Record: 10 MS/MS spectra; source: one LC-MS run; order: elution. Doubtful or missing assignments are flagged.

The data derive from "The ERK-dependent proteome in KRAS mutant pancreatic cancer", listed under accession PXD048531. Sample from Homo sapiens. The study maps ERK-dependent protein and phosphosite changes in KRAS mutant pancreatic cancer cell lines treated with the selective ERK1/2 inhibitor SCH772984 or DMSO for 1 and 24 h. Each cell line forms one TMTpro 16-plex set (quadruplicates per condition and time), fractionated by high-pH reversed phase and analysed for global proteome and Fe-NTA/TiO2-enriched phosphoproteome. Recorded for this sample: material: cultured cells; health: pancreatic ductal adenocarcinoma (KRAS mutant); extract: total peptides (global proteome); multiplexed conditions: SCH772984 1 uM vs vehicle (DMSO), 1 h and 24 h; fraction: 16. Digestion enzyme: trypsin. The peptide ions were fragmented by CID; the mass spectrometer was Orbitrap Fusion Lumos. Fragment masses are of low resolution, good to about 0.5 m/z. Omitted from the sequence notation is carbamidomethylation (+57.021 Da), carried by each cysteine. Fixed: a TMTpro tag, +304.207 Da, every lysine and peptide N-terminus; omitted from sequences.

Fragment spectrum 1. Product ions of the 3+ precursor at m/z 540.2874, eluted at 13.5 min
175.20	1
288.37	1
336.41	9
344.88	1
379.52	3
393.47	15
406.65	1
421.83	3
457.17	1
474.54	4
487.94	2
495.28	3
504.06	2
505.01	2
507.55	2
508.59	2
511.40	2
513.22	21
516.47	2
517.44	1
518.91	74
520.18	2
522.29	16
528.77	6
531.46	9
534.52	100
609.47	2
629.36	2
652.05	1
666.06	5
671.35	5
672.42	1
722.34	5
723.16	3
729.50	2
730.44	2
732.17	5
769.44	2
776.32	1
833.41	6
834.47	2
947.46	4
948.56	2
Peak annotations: {"393.47": "b4^2", "336.41": "b3^2", "833.41": "y7", "666.06": "b9^2", "671.35": "b3", "722.34": "b10^2", "474.54": "y8^2", "947.46": "y8", "421.83": "b5^2", "495.28": "b6^2", "834.47": "y7 M+1", "948.56": "y8 M+1", "629.36": "y5", "672.42": "b3 M+1"}
Possible peptides:
1. TQHNGM(ox)NNIIR with an M+1 precursor [almost certain, 99%]
Bond coverage: 6 of 10 | Taxon: Homo sapiens | Precursor neutral mass: 1617.840 Da (M+1 peak)

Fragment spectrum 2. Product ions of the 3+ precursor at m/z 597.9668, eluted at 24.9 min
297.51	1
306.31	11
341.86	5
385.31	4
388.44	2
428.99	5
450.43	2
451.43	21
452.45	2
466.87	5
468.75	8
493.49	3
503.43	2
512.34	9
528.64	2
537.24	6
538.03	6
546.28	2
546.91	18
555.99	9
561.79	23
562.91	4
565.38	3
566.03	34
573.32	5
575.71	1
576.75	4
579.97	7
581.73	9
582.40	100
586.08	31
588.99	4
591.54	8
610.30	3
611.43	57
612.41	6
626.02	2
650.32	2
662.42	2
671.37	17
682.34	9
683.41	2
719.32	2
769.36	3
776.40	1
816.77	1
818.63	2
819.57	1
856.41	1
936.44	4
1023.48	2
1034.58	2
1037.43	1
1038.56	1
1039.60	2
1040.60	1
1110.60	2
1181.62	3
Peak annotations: {"582.40": "b9-H2O^2", "611.43": "y2", "451.43": "y1", "546.91": "b8-H2O^2", "671.37": "b10^2", "306.31": "y2^2", "682.34": "y3", "512.34": "b7^2", "555.99": "b8^2", "468.75": "b6^2", "591.54": "b9^2", "537.24": "y7^2", "612.41": "y2 M+1", "341.86": "y3^2", "428.99": "y5^2", "385.31": "y4^2", "936.44": "b6", "1181.62": "b9", "493.49": "b2", "769.36": "y4", "1110.60": "b8", "503.43": "b7-H2O^2", "662.42": "b10-H2O^2", "683.41": "y3 M+1", "452.45": "y1 M+1"}
Possible peptides:
1. STPEGCSSACK [almost certain, 99%]
Bond coverage: 7 of 10 | Taxon: Homo sapiens | Precursor neutral mass: 1790.879 Da

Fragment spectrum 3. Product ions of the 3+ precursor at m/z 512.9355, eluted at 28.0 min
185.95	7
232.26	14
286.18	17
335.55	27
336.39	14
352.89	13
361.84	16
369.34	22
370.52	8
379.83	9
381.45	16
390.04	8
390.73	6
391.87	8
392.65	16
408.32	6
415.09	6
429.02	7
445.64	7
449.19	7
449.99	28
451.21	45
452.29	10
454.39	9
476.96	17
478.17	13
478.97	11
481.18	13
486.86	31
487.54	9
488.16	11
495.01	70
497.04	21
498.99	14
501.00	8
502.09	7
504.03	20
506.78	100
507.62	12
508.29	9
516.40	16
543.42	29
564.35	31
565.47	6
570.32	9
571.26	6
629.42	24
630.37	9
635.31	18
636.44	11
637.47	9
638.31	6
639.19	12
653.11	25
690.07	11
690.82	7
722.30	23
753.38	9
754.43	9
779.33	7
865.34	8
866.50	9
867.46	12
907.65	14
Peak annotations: {"506.78": "prec-H2O^3", "451.21": "y8^2", "564.35": "b3", "486.86": "y9^2", "653.11": "b10^2", "629.42": "y5", "722.30": "b5", "369.34": "y3", "635.31": "b4", "381.45": "b6-H2O^2", "516.40": "y4", "907.65": "b7", "232.26": "y2", "454.39": "b7^2", "630.37": "y5 M+1", "370.52": "y3 M+1", "779.33": "b6", "449.19": "b2", "565.47": "b3 M+1"}
Possible peptides:
1. GSDASGQLFHGR with an M+1 precursor [almost certain, 99%]
Bond coverage: 9 of 11 | Taxon: Homo sapiens | Precursor neutral mass: 1535.785 Da (M+1 peak)

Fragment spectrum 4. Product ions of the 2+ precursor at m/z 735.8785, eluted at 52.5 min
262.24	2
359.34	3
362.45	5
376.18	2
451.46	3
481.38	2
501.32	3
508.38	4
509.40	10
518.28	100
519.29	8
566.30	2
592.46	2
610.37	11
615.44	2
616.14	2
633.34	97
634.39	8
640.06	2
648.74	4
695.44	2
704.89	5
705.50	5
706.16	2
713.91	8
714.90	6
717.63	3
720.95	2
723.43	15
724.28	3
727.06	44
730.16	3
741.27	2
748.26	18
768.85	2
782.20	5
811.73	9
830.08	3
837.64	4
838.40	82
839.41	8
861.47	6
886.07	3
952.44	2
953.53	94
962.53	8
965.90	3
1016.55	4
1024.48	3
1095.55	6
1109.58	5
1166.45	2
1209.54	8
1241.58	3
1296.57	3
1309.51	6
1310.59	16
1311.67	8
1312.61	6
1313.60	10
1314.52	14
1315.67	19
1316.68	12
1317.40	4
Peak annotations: {"518.28": "y5", "633.34": "y6", "953.53": "b6", "838.40": "b5", "727.06": "prec-H2O^2", "748.26": "y7", "723.43": "b4", "610.37": "b3", "509.40": "b2", "839.41": "b5 M+1", "1209.54": "b9", "962.53": "y9", "634.39": "y6 M+1", "519.29": "y5 M+1", "1095.55": "b8", "861.47": "y8", "705.50": "b4-H2O", "1109.58": "y10", "1024.48": "b7", "501.32": "y5-NH3", "724.28": "b4 M+1", "1296.57": "b10", "376.18": "y3", "695.44": "a4", "262.24": "y2", "481.38": "a2"}
Possible peptides:
1. GFTLN(deam)DAANSR [almost certain, 99%]
Bond coverage: 10 of 10 | Taxon: Homo sapiens | Precursor neutral mass: 1469.742 Da

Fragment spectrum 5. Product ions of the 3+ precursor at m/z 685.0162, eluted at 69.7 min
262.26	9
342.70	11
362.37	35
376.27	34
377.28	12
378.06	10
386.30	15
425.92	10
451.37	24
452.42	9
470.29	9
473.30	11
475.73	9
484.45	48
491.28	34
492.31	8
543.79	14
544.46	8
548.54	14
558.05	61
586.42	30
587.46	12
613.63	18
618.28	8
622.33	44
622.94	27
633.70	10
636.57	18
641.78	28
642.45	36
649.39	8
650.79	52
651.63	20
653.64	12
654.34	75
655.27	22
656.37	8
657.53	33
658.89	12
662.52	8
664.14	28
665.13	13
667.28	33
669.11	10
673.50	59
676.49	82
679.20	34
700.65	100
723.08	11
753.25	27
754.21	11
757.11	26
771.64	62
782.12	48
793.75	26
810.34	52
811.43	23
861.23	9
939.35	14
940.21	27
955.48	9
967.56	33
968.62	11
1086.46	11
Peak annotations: {"700.65": "b11^2", "654.34": "y5", "771.64": "b5", "558.05": "b8^2", "810.34": "y7", "650.79": "b10^2", "782.12": "b12^2", "622.33": "b9^2", "362.37": "b1", "679.20": "prec-H2O^3", "376.27": "y3", "491.28": "y4", "967.56": "b7", "641.78": "y11^2 or b10-H2O^2", "753.25": "y6", "940.21": "b15^2", "811.43": "y7 M+1", "655.27": "y5 M+1", "613.63": "b9-H2O^2", "939.35": "y8", "543.79": "y9^2", "377.28": "y3 M+1", "473.30": "y4-H2O", "1086.46": "y9", "754.21": "y6 M+1", "968.62": "b7 M+1", "470.29": "y8^2", "262.26": "y2", "492.31": "y4 M+1"}
Possible peptides:
1. GPPQSPVFEGVYN(deam)NSR [highly likely, 90%]
2. GPPQSPVFEGVYNN(deam)SR [less likely, 10%]
Bond coverage: 11 of 15 | Taxon: Homo sapiens | Precursor neutral mass: 2052.027 Da

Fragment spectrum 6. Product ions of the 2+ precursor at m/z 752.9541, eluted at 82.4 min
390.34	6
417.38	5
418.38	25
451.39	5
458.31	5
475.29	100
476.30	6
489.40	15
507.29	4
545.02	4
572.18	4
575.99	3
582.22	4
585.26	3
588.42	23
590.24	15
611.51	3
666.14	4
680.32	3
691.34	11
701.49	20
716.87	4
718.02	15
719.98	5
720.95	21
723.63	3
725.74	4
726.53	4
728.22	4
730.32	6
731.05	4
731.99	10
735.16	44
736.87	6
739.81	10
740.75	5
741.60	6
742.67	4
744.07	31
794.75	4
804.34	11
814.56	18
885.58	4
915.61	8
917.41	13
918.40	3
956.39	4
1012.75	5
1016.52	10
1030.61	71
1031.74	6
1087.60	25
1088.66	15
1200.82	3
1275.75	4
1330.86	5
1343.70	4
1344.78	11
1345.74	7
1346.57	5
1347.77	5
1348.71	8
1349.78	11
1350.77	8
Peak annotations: {"475.29": "y4", "1030.61": "b7", "744.07": "prec-H2O^2", "1087.60": "y10", "418.38": "b1", "588.42": "b3", "701.49": "b4", "814.56": "b5", "489.40": "b2", "590.24": "y5", "1088.66": "y10 M+1", "917.41": "y8", "691.34": "y6", "804.34": "y7", "1016.52": "y9", "915.61": "b6", "390.34": "a1", "1031.74": "b7 M+1", "476.30": "y4 M+1", "1330.86": "b10", "1012.75": "b7-H2O", "458.31": "y4-NH3", "572.18": "y5-H2O", "918.40": "y8 M+1"}
Possible peptides:
1. LAVLITN(deam)SNVR [almost certain, 99%]
Bond coverage: 8 of 10 | Taxon: Homo sapiens | Precursor neutral mass: 1503.894 Da

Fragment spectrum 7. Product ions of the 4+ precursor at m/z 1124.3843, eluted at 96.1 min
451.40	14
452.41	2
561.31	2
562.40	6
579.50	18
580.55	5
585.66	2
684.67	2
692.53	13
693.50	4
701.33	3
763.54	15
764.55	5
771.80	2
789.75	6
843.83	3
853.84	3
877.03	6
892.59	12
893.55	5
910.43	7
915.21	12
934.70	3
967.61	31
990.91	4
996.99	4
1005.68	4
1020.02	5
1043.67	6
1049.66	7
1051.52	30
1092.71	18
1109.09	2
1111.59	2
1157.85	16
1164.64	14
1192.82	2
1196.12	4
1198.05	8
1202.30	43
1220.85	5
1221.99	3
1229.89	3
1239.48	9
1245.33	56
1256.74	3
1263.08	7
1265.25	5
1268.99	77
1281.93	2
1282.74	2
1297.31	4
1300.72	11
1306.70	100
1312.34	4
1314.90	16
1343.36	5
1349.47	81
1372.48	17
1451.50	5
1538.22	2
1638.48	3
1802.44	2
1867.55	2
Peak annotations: {"967.61": "b9^2 or b20^3", "1051.52": "b11^2", "579.50": "y2", "1092.71": "b24^3", "1314.90": "b17^2", "1157.85": "b13^2", "763.54": "y4", "451.40": "y1", "692.53": "y3", "892.59": "y5", "915.21": "b18^3", "562.40": "y2-NH3", "789.75": "b6^2", "580.55": "y2 M+1", "893.55": "y5 M+1", "764.55": "y4 M+1", "1265.25": "b16^2", "1220.85": "y8", "693.50": "y3 M+1", "1005.68": "y6", "1221.99": "y8 M+1", "1229.89": "b15^2", "853.84": "b7^2", "585.66": "b2^2", "452.41": "y1 M+1"}
Possible peptides:
1. KKPTPIQLN(deam)PAPDGSAVNGTSSAETNLEALQK [about even, 40%]
2. KKPTPIQ(deam)LNPAPDGSAVNGTSSAETNLEALQK [less likely, 20%]
Precursor neutral mass: 4493.508 Da

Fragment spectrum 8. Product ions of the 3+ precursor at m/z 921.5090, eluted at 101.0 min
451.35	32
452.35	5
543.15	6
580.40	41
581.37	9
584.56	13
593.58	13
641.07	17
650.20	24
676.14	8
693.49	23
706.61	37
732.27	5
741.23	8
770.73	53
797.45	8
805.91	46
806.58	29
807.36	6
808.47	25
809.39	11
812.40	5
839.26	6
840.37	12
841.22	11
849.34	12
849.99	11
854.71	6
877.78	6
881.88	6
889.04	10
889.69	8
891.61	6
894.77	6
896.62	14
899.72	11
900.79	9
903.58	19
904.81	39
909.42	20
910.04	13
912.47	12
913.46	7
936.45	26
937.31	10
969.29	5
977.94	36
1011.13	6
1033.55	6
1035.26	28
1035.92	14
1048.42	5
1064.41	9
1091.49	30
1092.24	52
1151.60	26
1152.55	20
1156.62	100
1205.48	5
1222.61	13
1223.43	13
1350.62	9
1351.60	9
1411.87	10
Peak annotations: {"770.73": "b11^2", "805.91": "b12^2", "580.40": "y2", "706.61": "b10^2", "977.94": "b15^2", "451.35": "y1", "1091.49": "b17^2", "1035.26": "b16^2", "1151.60": "y7", "936.45": "y5", "808.47": "y4", "650.20": "b9^2", "693.49": "y3", "1152.55": "y7 M+1", "903.58": "y13^2", "641.07": "b9-H2O^2", "1222.61": "y8", "593.58": "b8^2", "849.34": "b13^2", "809.39": "y4 M+1", "937.31": "y5 M+1", "1411.87": "b10", "1351.60": "y9 M+1", "1350.62": "y9", "581.37": "y2 M+1", "676.14": "y9^2", "1011.13": "y16^2", "452.35": "y1 M+1", "732.27": "y10^2", "812.40": "b4"}
Possible peptides:
1. HWIASGQTLLQASQQDLEK with an M+1 precursor [almost certain, 98%]
Bond coverage: 14 of 18 | Taxon: Homo sapiens | Precursor neutral mass: 2761.505 Da (M+1 peak)

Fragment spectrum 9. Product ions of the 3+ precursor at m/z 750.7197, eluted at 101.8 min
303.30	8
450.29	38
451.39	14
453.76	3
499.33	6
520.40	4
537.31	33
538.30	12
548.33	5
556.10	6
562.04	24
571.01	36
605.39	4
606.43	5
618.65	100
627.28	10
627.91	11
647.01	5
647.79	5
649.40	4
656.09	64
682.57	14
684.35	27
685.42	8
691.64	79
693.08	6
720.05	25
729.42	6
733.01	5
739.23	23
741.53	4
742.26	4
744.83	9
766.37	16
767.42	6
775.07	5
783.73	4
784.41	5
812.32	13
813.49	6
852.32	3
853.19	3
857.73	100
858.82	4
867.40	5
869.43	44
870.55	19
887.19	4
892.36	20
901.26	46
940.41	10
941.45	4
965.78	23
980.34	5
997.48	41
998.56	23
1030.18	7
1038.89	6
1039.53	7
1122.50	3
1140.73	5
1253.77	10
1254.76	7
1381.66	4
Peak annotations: {"857.73": "b14^2", "618.65": "b9-H2O^2", "691.64": "b11^2", "656.09": "b10^2", "901.26": "b15^2", "869.43": "y7", "997.48": "y9", "450.29": "y3", "571.01": "b8^2", "537.31": "y4", "684.35": "y5", "720.05": "b12^2", "965.78": "b16-H2O^2", "998.56": "y9 M+1", "870.55": "y7 M+1", "766.37": "b4", "451.39": "y3 M+1", "682.57": "b11-H2O^2", "812.32": "y6", "538.30": "y4 M+1", "940.41": "y8", "627.28": "b9^2", "1253.77": "b9", "744.83": "prec-H2O^3", "685.42": "y5 M+1", "303.30": "y2", "1254.76": "b9 M+1", "1039.53": "b7", "767.42": "b4 M+1", "813.49": "y6 M+1", "499.33": "y9^2", "867.40": "b5", "606.43": "y11^2", "775.07": "b13-H2O^2", "647.01": "b10-H2O^2", "941.45": "y8 M+1", "1381.66": "b11", "852.32": "y7-NH3", "1122.50": "b8-H2O"}
Possible peptides:
1. NSLFTGDTLGAGQFSFQR [almost certain, 99%]
Bond coverage: 12 of 17 | Taxon: Homo sapiens | Precursor neutral mass: 2249.137 Da

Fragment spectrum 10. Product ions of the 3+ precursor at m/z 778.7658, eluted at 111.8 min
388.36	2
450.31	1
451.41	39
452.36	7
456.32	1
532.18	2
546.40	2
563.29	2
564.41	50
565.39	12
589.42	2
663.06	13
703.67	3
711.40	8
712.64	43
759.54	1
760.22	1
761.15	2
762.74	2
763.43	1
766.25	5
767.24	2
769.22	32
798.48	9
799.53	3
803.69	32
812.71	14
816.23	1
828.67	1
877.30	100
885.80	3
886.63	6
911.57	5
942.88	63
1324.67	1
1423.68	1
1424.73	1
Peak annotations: {"877.30": "b14-H2O^2", "942.88": "b15^2", "564.41": "y2", "712.64": "b11^2", "451.41": "y1", "803.69": "b13-H2O^2", "769.22": "b12^2", "812.71": "b13^2", "663.06": "b10^2", "565.39": "y2 M+1", "798.48": "y4", "711.40": "y3", "452.36": "y1 M+1", "911.57": "y5", "885.80": "b14^2", "799.53": "y4 M+1", "546.40": "y2-H2O", "1423.68": "b11", "1424.73": "b11 M+1", "1324.67": "b10"}
Possible peptides:
1. SEAAN(deam)GNLDFVLSFLK [about even, 60%]
2. SEAANGN(deam)LDFVLSFLK [less likely, 20%]
Precursor neutral mass: 2333.276 Da